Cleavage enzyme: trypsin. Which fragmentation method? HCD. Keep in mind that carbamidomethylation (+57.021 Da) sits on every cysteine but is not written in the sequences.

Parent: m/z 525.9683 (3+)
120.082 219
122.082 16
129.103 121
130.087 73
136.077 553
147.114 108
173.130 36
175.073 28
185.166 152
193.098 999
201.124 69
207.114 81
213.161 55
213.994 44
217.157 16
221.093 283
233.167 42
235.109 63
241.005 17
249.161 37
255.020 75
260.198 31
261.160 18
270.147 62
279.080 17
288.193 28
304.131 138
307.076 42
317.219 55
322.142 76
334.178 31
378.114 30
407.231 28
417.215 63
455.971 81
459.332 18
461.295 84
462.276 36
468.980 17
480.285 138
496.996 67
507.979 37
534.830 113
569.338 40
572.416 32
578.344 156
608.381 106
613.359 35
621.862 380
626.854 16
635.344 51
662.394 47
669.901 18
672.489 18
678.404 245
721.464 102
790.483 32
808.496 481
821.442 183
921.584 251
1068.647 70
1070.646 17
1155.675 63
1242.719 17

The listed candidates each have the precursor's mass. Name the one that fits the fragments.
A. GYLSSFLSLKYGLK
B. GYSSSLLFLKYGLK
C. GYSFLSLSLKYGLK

A, namely GYLSSFLSLKYGLK.

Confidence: 0.99
Fragment annotation: y1 (147.114) | y2 (260.198) | y3 (317.219) | y4 (480.285) | y5 (608.381) | y6 (721.464) | y7 (808.496) | y8 (921.584) | y8²⁺ (461.295) | y9 (1068.647) | y9²⁺ (534.830) | y10 (1155.675) | y10²⁺ (578.344) | y11 (1242.719) | y11²⁺ (621.862) | y12²⁺ (678.404) | b2 (221.093) | b3 (334.178) | y1-H2O (129.103) | y1-NH3 (130.087) | y4-H2O (462.276) | y7-H2O (790.483) | y10-H2O²⁺ (569.338) | a2 (193.098) | LS-CO internal (173.130) | SS internal (175.073) | LS internal (201.124) | SF-CO internal (207.114) | FL-CO internal (233.167) | SF internal (235.109) | FL internal (261.160) | SSF-H2O internal (304.131) | SSF internal (322.142) | immonium F (120.082) | immonium Y (136.077)